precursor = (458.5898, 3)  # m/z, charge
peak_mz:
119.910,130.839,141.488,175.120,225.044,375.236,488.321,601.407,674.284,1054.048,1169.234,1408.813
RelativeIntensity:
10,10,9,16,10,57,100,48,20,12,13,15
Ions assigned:
175.12 → y1
375.24 → y3
488.32 → y4
601.41 → y5
674.28 → b6
Top candidate: LC(cam)DAVDVLLSLR (high)
Chemical formula: C59H104N16O19S | Share of listed intensity explained: 75% | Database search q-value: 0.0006 | Protein's organism: Mus musculus

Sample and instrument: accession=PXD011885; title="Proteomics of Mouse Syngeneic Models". organism=Mus musculus. Sample details: strain: EL4; tumor type: T cell lymphoma; extract: membrane-enriched fraction. The enzyme used for digestion was trypsin. The measurements used Q Exactive as the mass spectrometer and HCD for fragmentation.